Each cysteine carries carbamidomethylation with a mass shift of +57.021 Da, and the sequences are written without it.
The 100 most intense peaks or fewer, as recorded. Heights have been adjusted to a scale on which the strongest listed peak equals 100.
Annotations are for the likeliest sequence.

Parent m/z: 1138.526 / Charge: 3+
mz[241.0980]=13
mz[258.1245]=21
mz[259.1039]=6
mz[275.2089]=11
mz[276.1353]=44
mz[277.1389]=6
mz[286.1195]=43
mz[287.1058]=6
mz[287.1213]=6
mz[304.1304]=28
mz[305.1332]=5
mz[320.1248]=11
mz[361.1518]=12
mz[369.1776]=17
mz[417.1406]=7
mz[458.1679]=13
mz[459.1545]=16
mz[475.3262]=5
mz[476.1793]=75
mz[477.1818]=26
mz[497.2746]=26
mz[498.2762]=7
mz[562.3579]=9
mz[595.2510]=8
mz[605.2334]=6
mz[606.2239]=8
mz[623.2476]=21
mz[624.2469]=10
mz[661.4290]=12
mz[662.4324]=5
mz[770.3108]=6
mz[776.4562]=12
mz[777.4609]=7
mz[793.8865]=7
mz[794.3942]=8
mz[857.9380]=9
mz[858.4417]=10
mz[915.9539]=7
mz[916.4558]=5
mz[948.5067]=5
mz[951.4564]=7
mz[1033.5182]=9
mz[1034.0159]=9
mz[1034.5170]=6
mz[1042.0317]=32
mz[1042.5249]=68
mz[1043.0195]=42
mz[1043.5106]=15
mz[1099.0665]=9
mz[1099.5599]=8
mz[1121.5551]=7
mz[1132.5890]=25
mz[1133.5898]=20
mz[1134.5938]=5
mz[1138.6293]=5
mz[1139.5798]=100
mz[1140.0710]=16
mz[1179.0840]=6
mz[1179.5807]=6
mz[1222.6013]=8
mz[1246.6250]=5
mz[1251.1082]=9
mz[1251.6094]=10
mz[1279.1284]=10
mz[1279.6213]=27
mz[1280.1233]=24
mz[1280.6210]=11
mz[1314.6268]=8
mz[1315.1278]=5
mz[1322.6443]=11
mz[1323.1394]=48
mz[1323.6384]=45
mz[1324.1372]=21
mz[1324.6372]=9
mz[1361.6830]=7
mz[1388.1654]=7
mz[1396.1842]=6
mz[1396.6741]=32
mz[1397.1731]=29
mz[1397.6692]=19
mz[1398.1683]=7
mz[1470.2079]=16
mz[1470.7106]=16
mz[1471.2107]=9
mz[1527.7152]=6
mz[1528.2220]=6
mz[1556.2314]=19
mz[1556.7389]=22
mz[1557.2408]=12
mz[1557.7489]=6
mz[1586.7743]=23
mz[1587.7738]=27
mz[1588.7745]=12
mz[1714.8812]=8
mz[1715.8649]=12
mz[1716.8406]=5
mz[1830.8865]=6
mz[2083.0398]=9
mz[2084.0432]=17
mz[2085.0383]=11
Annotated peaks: -
Match: unknown

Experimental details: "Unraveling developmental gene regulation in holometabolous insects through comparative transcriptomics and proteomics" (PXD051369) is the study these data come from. In terms of species, the sample is from Bombyx mori. Proteins were digested with trypsin. The measurements used Orbitrap Exploris 480 as the mass spectrometer and HCD for fragmentation.